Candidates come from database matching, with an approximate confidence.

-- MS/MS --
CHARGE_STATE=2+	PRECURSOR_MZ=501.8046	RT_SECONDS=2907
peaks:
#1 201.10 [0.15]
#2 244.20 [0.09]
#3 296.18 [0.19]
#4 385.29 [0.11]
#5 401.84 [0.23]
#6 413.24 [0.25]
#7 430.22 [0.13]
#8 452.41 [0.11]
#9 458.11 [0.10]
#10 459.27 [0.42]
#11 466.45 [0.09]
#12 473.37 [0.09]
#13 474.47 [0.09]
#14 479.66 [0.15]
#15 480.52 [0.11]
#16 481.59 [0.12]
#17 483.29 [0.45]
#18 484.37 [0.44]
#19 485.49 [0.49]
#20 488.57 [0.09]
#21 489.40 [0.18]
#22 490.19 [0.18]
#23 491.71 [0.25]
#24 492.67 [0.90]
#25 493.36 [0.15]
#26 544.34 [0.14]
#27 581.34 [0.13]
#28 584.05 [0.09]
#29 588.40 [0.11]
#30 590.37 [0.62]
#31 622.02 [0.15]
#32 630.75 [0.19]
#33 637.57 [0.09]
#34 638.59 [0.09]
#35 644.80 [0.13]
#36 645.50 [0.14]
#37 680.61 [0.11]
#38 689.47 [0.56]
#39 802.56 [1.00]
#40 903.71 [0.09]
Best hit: VTLVMGALAK (prob. 99%)
Elemental formula: C45H83N11O12S
Calculated monoisotopic mass: 1001.5943 Da
Precursor mass error: +0.3 ppm
Intensity explained: 51%
Backbone bonds with an ion: 5 of 9
Organism: Butyrivibrio fibrisolvens
Observed mass: 1001.595 Da
Fragment matches:
ion	m/z
y8	802.56
precursor-18^2+	492.67
y6	590.37
y7	689.47
y5	459.27
b4	413.24
y8^2+	401.84
b3-18	296.18
b2	201.10
b5	544.34
a4 or y4-17	385.29
y9^2+	452.41

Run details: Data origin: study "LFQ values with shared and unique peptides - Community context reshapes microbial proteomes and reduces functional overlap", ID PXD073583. Conditions of this sample: medium: YCFA medium. The protease here was trypsin. Fragmentation used: CID. Fragment masses are of low resolution, good to about 0.5 m/z.